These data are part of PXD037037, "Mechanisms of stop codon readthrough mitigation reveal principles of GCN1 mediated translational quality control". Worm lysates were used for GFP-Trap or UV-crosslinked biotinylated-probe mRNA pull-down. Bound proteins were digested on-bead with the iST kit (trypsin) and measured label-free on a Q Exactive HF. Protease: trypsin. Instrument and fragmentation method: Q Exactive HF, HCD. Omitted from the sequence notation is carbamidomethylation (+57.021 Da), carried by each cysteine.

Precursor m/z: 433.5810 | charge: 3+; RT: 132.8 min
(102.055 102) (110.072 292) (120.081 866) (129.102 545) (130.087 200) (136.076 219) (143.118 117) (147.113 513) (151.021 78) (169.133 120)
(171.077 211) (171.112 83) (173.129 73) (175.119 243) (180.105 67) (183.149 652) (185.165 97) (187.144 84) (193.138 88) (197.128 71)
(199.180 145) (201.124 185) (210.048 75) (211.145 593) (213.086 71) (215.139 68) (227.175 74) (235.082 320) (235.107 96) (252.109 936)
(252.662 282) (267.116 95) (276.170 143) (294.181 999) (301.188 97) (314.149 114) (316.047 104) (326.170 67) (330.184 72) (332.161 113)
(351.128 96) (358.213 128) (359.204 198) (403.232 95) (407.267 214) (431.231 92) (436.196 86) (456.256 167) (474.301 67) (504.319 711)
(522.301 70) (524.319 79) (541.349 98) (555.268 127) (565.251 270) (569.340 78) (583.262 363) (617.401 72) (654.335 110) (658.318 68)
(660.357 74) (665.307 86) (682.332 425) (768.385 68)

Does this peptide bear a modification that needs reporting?
No modifications to list.

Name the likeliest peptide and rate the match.
NHPSFVIPIFK
Certainty: confident, 99%

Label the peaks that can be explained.
mz,ion
110.072,imm H
120.081,imm F
129.102,y1-H2O
130.087,y1-NH3
147.113,y1
183.149,int IP-CO
211.145,int IP
235.082,b2-NH3
235.107,int SF
252.109,b2
252.662,y4(2+)
276.170,y2-H2O
294.181,y2
314.149,int PSF-H2O
332.161,int PSF
358.213,int PIF
407.267,y3
431.231,int PSFV
436.196,b4
504.319,y4
524.319,y9(2+)
555.268,a5
565.251,b5-H2O
583.262,b5
617.401,y5
654.335,a6
665.307,b6-NH3
682.332,b6

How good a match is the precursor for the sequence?
Theoretical m/z 433.5800; mass error +2.2 ppm.